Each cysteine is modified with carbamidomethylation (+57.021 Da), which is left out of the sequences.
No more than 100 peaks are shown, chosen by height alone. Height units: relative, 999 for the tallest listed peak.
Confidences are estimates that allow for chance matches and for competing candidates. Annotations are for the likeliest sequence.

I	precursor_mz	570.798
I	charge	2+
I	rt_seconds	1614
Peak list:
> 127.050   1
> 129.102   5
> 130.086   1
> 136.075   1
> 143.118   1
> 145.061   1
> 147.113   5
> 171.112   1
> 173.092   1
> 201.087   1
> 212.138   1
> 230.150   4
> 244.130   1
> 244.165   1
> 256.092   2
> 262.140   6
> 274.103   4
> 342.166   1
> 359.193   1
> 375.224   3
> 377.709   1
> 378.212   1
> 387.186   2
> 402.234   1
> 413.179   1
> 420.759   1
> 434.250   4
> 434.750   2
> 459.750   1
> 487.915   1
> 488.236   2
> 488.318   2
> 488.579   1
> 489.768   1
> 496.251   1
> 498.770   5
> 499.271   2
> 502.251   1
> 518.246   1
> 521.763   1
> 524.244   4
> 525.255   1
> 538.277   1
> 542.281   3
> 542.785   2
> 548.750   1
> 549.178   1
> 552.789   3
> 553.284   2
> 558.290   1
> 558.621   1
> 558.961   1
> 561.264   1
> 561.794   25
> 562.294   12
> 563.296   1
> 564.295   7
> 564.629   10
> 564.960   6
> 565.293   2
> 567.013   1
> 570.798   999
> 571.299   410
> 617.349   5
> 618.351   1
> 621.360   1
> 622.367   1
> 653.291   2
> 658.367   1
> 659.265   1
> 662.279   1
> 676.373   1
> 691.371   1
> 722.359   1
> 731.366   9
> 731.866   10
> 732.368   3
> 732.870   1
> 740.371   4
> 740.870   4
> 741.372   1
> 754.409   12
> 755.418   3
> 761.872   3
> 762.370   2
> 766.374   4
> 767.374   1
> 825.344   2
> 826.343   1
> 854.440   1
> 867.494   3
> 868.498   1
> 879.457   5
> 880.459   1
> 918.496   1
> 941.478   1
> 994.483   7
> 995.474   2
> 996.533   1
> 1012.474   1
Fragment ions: 147.113 -> y(1) +K | 262.140 -> y(2) +D | 375.224 -> y(3) +I | 617.349 -> y(5) +EI | 754.409 -> y(6) +H | 377.709 -> y(6)²⁺ | 867.494 -> y(7) +L | 434.250 -> y(7)²⁺ | 996.533 -> y(8) +E | 498.770 -> y(8)²⁺ | 145.061 -> b(2) +GS | 274.103 -> b(3) +E | 387.186 -> b(4) +L | 524.244 -> b(5) +H | 653.291 -> b(6) +E | 766.374 -> b(7) +I | 879.457 -> b(8) +I | 994.483 -> b(9) +D | 129.102 -> y(1)-H2O | 130.086 -> y(1)-NH3 | 244.130 -> y(2)-H2O | 489.768 -> y(8)-H2O²⁺ | 127.050 -> b(2)-H2O | 256.092 -> b(3)-H2O | 359.193 -> a(4) | 496.251 -> a(5) | 561.794 -> precursor-H2O²⁺ | 570.798 -> precursor²⁺ | 434.750 -> y(7)²⁺ iso1 | 499.271 -> y(8)²⁺ iso1 | 562.294 -> precursor-H2O²⁺ iso1 | 571.299 -> precursor²⁺ iso1 | 618.351 -> y(5) iso1 | 755.418 -> y(6) iso1 | 767.374 -> b(7) iso1 | 868.498 -> y(7) iso1 | 880.459 -> b(8) iso1
Candidate sequences:
1. GSELHEIIDK [very strong, 99%]
PTMs: none
Chemical formula: C49H81N13O18
Explained intensity: 93%
Bonds covered: 8 of 9
Observed mass: 1139.581 Da
Residues whose order the peaks leave open: G1-S2

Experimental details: Sample conditions: run type: standard. Fragmentation | HCD. Origin: chemical peptide synthesis.